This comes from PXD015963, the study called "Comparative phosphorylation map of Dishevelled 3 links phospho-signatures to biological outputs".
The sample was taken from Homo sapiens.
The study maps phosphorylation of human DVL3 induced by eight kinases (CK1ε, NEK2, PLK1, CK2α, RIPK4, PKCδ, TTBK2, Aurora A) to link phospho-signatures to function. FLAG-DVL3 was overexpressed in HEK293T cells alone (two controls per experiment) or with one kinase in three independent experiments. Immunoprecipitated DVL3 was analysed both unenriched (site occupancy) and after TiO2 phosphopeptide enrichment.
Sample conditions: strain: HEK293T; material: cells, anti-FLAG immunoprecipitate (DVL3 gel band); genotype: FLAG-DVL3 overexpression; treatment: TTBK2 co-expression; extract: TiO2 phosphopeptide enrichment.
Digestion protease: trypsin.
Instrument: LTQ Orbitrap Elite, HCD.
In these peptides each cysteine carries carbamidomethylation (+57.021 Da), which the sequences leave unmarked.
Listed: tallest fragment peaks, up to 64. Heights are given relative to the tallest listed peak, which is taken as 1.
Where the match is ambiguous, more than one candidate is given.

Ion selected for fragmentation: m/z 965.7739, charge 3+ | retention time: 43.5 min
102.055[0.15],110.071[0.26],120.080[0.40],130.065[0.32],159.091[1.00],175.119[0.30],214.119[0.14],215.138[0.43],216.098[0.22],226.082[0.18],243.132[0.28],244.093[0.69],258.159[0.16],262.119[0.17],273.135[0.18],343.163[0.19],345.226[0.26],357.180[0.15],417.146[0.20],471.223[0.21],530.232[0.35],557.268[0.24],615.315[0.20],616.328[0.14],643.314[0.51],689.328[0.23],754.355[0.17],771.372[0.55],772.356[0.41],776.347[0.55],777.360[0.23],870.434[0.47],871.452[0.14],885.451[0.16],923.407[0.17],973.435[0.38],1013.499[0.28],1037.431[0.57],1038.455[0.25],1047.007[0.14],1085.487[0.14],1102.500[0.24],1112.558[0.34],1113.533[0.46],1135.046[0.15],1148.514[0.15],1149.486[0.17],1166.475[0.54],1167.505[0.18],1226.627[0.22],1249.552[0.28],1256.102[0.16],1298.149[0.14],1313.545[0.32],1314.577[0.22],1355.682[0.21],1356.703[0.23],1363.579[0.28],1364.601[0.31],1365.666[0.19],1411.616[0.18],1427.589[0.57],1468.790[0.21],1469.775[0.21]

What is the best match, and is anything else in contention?
IEPGDM[Oxidation]LLQVNEINFENM[Oxidation]SNDDAVR
Confidence in the match: almost certain

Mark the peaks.
y1 = 175.119, y3 = 345.226, y6 = 689.328, y7 = 776.347, y9 = 1037.431, y10 = 1166.475, y11 = 1313.545, y12 = 1427.589, b2 = 243.132, b7 = 772.356, b8 = 885.451, b9 = 1013.499, b10 = 1112.558, b11 = 1226.627, y5-H2O = 557.268, y9-CH4SO = 973.435, y11-CH4SO = 1249.552, b7-H2O = 754.355, a2 = 215.138, int VNE = 343.163, int NEI = 357.180, int PGDM[Oxidation] = 417.146, int QVNE = 471.223, int PGDM[Oxidation]L = 530.232, int PGDM[Oxidation]LL = 643.314, E immonium = 102.055, F immonium = 120.080

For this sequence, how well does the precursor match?
The expected m/z is 965.7760, making the error -2.2 ppm.

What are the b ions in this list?
b2, b7, b8, b9, b10 and b11.

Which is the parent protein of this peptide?
Segment polarity protein dishevelled homolog DVL-3 (DVL3, Q92997), residues 293 to 317.

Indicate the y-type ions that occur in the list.
y1, y3, y6, y7, y9, y10, y11 and y12.